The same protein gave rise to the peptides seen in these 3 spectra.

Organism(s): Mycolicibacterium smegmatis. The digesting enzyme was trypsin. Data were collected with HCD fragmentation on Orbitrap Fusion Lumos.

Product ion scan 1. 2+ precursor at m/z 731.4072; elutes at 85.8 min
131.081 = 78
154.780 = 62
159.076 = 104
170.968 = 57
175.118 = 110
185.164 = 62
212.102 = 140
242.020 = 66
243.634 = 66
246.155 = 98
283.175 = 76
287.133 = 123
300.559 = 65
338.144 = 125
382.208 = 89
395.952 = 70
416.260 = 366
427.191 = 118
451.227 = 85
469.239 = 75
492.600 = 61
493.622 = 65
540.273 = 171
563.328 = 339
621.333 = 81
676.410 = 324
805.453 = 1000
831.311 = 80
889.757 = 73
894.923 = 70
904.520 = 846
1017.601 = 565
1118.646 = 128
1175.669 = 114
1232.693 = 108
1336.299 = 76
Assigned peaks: 175.118 (y1 +R), 246.155 (y2 +A), 416.260 (y4 +GL), 563.328 (y5 +F), 676.410 (y6 +L), 805.453 (y7 +E), 904.520 (y8 +V), 1017.601 (y9 +L), 1118.646 (y10 +T), 1175.669 (y11 +G), 1232.693 (y12 +G), 159.076 (b2 +AS), 287.133 (b4 +AG), 212.102 (b3-H2O), 427.191 (b6-H2O), 540.273 (b7-H2O), 131.081 (a2)
Peptide call: ASAGGTLVELFGLAR
Estimated confidence: confident, 99%

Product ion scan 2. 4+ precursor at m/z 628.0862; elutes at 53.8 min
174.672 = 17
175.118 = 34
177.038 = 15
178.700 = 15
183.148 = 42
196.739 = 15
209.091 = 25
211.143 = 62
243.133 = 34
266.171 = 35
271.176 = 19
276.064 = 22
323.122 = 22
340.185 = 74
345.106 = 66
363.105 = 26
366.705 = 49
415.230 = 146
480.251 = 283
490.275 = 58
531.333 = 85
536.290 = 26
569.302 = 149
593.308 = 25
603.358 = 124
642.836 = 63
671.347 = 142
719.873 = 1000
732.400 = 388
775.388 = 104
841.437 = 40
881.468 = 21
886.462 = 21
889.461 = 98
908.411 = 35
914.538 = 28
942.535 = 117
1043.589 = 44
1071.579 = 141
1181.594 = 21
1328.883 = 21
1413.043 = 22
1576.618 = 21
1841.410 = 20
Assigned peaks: 175.118 (y1 +R), 531.333 (y4 +SLR), 266.171 (y4 2+), 569.302 (y10 2+), 642.836 (y11 2+ +F), 671.347 (y12 2+ +G), 719.873 (y13 2+ +P), 480.251 (y13 3+), 889.461 (y16 2+ +PLE), 593.308 (y16 3+), 490.275 (b4), 603.358 (b5 +I), 732.400 (b6 +E), 366.705 (b6 2+), 415.230 (b7 2+ +P), 942.535 (b8 +L), 1071.579 (b9 +E), 536.290 (b9 2+), 775.388 (y14-H2O 2+), 914.538 (a8), 1043.589 (a9), 183.148 (int. PL-CO), 211.143 (int. PL), 243.133 (int. IE), 340.185 (int. IEP)
Peptide call: SRFVIEPLEPGFGYTLGN[Deamidated]SLRR
Estimated confidence: probable, 95%

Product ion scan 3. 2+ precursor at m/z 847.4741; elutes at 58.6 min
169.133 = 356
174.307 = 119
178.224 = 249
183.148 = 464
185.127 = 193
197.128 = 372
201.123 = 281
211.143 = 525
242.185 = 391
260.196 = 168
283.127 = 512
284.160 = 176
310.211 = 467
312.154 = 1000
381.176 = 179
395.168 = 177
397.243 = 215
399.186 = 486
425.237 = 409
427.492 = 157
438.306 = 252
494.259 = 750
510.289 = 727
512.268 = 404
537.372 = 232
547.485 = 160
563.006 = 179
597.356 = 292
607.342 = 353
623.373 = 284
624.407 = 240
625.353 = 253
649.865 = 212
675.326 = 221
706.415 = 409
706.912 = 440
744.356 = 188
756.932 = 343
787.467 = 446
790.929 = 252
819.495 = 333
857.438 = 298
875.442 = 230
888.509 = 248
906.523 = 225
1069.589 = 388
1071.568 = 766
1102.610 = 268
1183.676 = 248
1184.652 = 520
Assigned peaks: 283.127 (y2 +TY), 510.289 (y4 +KV), 623.373 (y5 +L), 819.495 (y7 +PV), 906.523 (y8 +S), 1069.589 (y9 +Y), 790.929 (y14 2+), 211.143 (b2 +IP), 310.211 (b3 +V), 425.237 (b4 +D), 512.268 (b5 +S), 625.353 (b6 +I), 875.442 (b8 +YS), 1071.568 (b10 +PV), 1184.652 (b11 +L), 706.415 (b13 2+ +KV), 756.932 (b14 2+ +T), 888.509 (y8-H2O), 494.259 (b5-H2O), 607.342 (b6-H2O), 857.438 (b8-H2O), 183.148 (a2), 397.243 (a4), 597.356 (a6), 169.133 (int. PV-CO), 197.128 (int. PV), 201.123 (int. SI), 242.185 (int. LK), 284.160 (int. SPV), 312.154 (int. PVD), 399.186 (int. PVDS), 438.306 (int. PVLK), 537.372 (int. PVLKV), 706.912 (b13 2+ iso1)
Peptide call: IPVDSIYSPVLKVTY
Estimated confidence: confident, 99%

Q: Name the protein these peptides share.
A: DNA-directed RNA polymerase subunit alpha (rpoA, A0QSL8).

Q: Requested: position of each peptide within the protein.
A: SRFVIEPLEPGFGYTLGNSLRR (19-40), IPVDSIYSPVLKVTY (162-176), ASAGGTLVELFGLAR (209-223).

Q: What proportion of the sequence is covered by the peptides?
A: The protein has 350 residues and they cover 52 of them (15%).